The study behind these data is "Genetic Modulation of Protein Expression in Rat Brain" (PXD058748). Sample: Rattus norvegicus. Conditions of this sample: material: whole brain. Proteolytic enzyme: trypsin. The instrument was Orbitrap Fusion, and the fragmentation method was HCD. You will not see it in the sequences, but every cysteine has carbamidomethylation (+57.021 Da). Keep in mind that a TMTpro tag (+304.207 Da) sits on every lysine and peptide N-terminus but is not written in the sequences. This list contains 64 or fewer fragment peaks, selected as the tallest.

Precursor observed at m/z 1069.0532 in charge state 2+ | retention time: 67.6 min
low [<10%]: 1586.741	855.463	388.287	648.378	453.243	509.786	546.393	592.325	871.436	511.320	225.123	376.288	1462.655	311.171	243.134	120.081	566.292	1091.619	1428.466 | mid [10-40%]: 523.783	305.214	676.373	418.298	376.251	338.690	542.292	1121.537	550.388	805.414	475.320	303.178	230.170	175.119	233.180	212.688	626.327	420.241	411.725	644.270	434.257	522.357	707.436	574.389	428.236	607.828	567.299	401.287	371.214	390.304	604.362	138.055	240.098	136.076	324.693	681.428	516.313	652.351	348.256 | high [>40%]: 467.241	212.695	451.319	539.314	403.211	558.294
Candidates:
  LGVTPEDFSNFPPEQR, very likely
Elemental formula: C90[13C]7H146N22[15N]2O30 | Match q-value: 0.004 | Protein match: Formin-binding protein 1 (Fnbp1, Q8R511) | Residues: 394-409 | Measured neutral mass: 2136.092 Da | Residues whose order the peaks leave open: P5-D7, F8-F11, P12-E14
Explained peaks: {"immonium F": 120.081, "y1": 175.119, "y2": 303.178, "intact tag": 305.214, "a1": 390.304, "b1": 418.298, "b2": 475.320, "a3": 546.393, "b3": 574.389, "y5": 626.327, "y9": 1121.537, "y12": 1462.655}